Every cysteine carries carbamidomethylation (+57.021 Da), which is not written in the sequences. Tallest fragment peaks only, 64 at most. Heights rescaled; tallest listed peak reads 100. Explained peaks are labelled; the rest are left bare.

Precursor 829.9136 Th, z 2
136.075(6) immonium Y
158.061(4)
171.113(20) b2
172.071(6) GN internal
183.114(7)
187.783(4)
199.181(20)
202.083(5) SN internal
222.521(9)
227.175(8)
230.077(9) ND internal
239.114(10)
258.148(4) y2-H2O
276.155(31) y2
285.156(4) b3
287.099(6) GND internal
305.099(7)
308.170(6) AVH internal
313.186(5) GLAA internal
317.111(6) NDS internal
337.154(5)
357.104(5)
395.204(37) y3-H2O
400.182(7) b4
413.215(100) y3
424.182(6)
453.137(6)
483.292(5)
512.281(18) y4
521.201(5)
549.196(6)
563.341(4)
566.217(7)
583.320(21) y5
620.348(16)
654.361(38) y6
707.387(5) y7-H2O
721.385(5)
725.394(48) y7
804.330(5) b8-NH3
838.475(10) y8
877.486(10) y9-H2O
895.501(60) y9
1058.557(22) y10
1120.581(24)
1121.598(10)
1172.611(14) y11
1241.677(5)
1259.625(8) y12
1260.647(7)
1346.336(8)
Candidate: LGNDSNYGLAAAVHT[Formyl]K (0.85)
PTMs: formylation on T15
Chemical formula: C71H111N21O25
Calculated monoisotopic mass: 1657.8060 Da
Error: +4.0 ppm
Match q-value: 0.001
Taxon: Sordaria macrospora
Measured neutral mass: 1657.813 Da

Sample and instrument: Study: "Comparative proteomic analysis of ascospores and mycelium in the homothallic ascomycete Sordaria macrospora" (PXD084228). This one is from Sordaria macrospora. Recorded for this sample: genotype: wild type; medium: SWG medium. The proteins were cleaved with trypsin. Spectra were acquired by HCD fragmentation; the instrument was Q Exactive HF.